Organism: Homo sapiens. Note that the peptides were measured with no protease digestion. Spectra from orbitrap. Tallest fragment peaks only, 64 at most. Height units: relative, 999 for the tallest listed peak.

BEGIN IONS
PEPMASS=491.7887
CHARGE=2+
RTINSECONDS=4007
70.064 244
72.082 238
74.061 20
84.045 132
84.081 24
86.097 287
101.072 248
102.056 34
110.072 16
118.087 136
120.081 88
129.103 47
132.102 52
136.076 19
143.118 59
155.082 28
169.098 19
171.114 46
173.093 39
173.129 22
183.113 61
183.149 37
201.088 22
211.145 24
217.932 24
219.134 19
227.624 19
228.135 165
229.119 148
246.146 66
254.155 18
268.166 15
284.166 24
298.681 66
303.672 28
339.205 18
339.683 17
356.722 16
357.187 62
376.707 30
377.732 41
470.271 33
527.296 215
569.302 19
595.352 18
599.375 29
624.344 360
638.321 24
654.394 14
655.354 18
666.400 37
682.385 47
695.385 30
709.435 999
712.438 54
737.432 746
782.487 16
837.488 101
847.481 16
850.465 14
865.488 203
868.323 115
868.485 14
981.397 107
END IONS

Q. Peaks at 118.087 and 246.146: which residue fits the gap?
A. The observed gap, 128.059, agrees with the residue mass of glutamine (Q), 128.059.

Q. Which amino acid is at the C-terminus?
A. V (valine).

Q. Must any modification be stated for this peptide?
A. No, there is none to report.

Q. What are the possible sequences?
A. AERLGPLQV
Confidence: confident

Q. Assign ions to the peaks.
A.
a7: 709.435
b7: 737.432
b6: 624.344
L/I immonium: 86.097
Q immonium: 101.072
P immonium: 70.064
V immonium: 72.082
b5: 527.296
b8: 865.488
y2-H2O: 228.135
y2-NH3: 229.119
y1: 118.087
E-H2O immonium: 84.045
y2: 246.146
b3: 357.187
int LG-CO: 143.118
int LG: 171.114
a2: 173.093
int PL-CO: 183.149
E immonium: 102.056
b4: 470.271
b6-H2O²⁺: 303.672
int GP: 155.082
int PL: 211.145
b2: 201.088
int PLQ: 339.205
b8-H2O: 847.481
y7: 782.487
int LGP: 268.166